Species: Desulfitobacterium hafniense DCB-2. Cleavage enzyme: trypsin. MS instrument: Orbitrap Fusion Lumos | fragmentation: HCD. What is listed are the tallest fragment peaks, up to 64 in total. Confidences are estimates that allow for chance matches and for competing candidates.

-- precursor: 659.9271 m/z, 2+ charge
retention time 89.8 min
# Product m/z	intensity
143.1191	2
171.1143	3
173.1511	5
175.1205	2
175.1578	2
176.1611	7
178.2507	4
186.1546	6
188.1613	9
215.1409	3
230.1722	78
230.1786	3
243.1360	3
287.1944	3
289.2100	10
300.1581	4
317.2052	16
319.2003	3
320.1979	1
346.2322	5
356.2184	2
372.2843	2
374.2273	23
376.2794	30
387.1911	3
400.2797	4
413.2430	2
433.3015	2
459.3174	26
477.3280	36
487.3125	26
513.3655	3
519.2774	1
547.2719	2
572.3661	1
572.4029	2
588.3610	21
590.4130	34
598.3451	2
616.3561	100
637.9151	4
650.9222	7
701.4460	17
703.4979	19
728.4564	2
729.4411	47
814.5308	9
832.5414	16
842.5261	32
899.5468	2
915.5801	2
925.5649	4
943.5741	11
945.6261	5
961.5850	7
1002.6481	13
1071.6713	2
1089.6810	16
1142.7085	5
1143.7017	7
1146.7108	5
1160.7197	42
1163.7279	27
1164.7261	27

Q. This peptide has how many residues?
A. 8 residues long.

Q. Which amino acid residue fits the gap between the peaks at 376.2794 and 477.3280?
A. A difference of 101.0486 is observed; it matches threonine (T), residue mass 101.0477.

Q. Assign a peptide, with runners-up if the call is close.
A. (+229.16)-SGLEILTK(+229.16)
Match confidence: 99%

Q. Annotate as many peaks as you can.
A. y1 = 376.2794, y2 = 477.3280, y3 = 590.4130, y4 = 703.4979, y5 = 832.5414, y6 = 945.6261, y7 = 1002.6481, b1 = 317.2052, b2 = 374.2273, b3 = 487.3125, b4 = 616.3561, b5 = 729.4411, b6 = 842.5261, b7 = 943.5741, y3-H2O = 572.4029, y5-H2O = 814.5308, b2-H2O = 356.2184, b4-H2O = 598.3451, b7-H2O = 925.5649, a1 = 289.2100, a2 = 346.2322, a3 = 459.3174, a4 = 588.3610, a5 = 701.4460, a7 = 915.5801, prec-H2O++ = 650.9222, internal GL-CO = 143.1191, internal GL = 171.1143, internal LT = 215.1409, internal LE = 243.1360, internal GLE = 300.1581, internal GLEI = 413.2430, cleaved tag = 230.1722

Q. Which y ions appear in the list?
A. y1, y2, y3, y4, y5, y6 and y7.